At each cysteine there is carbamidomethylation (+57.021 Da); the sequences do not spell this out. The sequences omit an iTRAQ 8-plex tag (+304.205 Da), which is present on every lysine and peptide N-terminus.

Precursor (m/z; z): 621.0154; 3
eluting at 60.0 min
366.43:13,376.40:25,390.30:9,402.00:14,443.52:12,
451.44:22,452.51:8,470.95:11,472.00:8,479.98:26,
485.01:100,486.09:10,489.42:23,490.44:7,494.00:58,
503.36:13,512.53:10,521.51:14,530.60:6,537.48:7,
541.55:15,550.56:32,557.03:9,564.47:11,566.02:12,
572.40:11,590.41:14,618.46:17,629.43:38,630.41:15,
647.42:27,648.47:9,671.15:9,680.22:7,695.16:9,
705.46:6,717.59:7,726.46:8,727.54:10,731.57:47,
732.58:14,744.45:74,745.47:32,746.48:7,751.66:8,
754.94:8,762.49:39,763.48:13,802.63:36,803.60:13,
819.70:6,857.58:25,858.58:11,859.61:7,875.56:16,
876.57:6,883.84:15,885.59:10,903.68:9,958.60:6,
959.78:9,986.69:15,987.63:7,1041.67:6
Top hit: AIELATT[-18.0106]LDGSLTNR (70%); AIELAT[-18.0106]TLDGSLTNR (20%)
The site of the modification is ambiguous.
Observed mass: 1860.024 Da
Assignments for the leading candidate:
  390.30 y3
  503.36 y4
  590.41 y5
  647.42 y6
  762.49 y7
  875.56 y8
  958.60 y9
  479.98 y9^2
  530.60 y10^2
  566.02 y11^2
  376.40 b1
  489.42 b2
  618.46 b3
  731.57 b4
  802.63 b5
  903.68 b6
  986.69 b7
  494.00 b7^2
  550.56 b8^2
  680.22 b11^2
  572.40 y5-H2O
  629.43 y6-H2O
  1041.67 y10-H2O
  885.59 b6-H2O
  485.01 b7-H2O^2
  541.55 b8-H2O^2
  671.15 b11-H2O^2
  727.54 b12-H2O^2
  490.44 b2+i
  648.47 y6+i
  732.58 b4+i
  763.48 y7+i
  803.60 b5+i
  876.57 y8+i
  987.63 b7+i

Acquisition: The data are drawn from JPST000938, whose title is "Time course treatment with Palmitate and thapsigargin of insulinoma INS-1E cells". Material from Rattus rattus was analysed. Sample conditions: material: INS-1E insulinoma cells; strain: INS-1E. Protein cleavage by trypsin. Run on LTQ Orbitrap Velos, fragmented with CID. Expect fragment mass errors of up to 0.5 m/z.